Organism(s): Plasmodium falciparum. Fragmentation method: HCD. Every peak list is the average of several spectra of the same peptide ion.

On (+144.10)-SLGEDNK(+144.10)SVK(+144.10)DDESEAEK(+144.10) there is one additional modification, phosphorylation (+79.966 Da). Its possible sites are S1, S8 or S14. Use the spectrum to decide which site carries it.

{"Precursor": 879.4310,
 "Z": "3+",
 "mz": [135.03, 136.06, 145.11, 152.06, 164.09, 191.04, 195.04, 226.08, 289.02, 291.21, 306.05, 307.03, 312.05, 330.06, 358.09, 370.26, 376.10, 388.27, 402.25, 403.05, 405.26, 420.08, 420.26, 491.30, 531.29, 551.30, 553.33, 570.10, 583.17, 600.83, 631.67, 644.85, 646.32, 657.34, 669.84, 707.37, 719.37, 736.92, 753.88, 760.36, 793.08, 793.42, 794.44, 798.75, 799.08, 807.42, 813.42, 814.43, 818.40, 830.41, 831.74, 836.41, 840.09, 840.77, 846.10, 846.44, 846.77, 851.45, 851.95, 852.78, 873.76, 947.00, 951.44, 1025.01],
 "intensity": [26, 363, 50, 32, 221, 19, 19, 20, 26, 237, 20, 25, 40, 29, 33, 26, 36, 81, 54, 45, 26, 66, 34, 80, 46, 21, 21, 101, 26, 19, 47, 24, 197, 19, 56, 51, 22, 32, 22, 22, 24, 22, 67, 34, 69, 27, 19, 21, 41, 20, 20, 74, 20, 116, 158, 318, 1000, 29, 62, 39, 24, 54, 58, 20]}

It sits on S8: (+144.10)-SLGEDNK(+144.10)S(+79.97)VK(+144.10)DDESEAEK(+144.10). Take y9++ at 669.84, y6 at 836.41 and y7 at 951.44: this evidence fits S8 and not S14. The fragment evidence, b4 at 531.29, b5 at 646.32 and b6 at 760.36, agrees with S8 but not with S1.

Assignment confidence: confident
Fragment annotation: 846.77 (precursor-H3PO4+++), 291.21 (y1), 646.32 (b5), 491.30 (y3), 836.41 (y6), 794.44 (b11-H3PO4++), 851.95 (b12-H3PO4++), 951.44 (y7), 669.84 (y9++), 402.25 (b3), 947.00 (y13-H3PO4++), 707.37 (y5), 145.11 (whole tag), 531.29 (b4), 818.40 (y6-H2O), 420.26 (y2), 736.92 (b10-H3PO4++), 873.76 (precursor-NH3+++), 760.36 (b6), 719.37 (y10++), 753.88 (y11-H3PO4++), 551.30 (b8-H3PO4++), 600.83 (b9-H3PO4++)